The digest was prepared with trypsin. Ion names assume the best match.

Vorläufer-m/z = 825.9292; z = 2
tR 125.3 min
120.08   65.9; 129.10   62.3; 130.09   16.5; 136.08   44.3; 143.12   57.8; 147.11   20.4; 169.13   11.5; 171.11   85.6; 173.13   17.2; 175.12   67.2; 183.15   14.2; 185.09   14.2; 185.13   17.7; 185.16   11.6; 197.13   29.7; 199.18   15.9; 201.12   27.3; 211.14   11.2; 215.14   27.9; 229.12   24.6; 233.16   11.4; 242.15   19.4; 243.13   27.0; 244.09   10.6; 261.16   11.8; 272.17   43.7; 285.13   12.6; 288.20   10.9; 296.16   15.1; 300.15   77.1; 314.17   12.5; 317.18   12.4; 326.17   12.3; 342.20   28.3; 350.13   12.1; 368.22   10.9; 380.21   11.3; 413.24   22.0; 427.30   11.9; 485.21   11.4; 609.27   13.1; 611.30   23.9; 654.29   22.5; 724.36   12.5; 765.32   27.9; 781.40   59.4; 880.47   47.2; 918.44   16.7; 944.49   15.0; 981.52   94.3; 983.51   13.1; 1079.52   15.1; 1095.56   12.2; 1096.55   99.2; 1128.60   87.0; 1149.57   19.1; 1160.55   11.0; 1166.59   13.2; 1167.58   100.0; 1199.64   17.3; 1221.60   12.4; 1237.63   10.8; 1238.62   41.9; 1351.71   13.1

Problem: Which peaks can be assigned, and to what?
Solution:
  136.08 immonium Y
  143.12 a_2+
  171.11 b_2+
  173.13 int(TV-CO)
  175.12 y_1+
  185.13 int(LA)
  201.12 int(TV)
  215.14 int(EL-CO)
  229.12 int(VE)
  243.13 int(EL)
  288.20 y_2+
  296.16 int(ELA-H2O)
  300.15 b_3+
  314.17 int(ELA)
  342.20 int(VEL)
  413.24 b_4+
  611.30 y_4+
  781.40 y_6+
  880.47 y_7+
  981.52 y_8+
  1079.52 y_9-NH3+
  1096.55 y_9+
  1149.57 y_10-H2O+
  1167.58 y_10+
  1238.62 y_11+
  1351.71 y_12+

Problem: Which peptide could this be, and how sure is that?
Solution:
1. AVELAAN(+0.98)TVGIC(+57.02)YIR 0.99

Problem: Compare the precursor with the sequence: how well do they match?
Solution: From the calculated m/z, 825.9296, an error of -0.5 ppm follows.